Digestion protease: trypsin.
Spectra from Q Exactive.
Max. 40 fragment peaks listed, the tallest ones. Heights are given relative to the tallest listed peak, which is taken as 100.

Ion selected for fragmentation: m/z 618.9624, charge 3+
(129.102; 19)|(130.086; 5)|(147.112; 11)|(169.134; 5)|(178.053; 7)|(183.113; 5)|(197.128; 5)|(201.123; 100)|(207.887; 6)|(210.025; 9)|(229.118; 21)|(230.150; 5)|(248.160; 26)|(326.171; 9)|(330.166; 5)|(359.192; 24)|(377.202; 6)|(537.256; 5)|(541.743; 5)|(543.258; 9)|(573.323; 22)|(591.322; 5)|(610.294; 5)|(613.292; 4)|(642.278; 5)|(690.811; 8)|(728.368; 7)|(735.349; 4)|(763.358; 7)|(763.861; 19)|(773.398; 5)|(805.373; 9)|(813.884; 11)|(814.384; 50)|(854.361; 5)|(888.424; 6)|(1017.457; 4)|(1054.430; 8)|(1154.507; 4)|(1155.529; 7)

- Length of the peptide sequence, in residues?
  Residue count: 17.

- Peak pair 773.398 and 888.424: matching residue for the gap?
  The spacing comes out at 115.026. That corresponds to aspartate (D), residue mass 115.027.

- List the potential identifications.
  1. DLTGDKAHEDAEPVETK, 0.99

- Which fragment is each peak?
  129.10 y(1)-H2O
130.09 y(1)-NH3
147.11 y(1)
169.13 int. PV-CO
197.13 int. PV
201.12 a(2)
229.12 b(2)
230.15 y(2)-H2O
248.16 y(2)
326.17 int. EPV
330.17 b(3)
359.19 y(3)-H2O
377.20 y(3)
541.74 b(10)++
573.32 y(5)
613.29 y(11)++
763.36 y(14)++
773.40 y(7)
805.37 y(15)-NH3++
813.88 y(15)++
888.42 y(8)
1017.46 y(9)

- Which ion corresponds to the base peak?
  Assignment for m/z 201.123: a(2), i.e. the first 2 residues (DL), charge 1+, minus CO.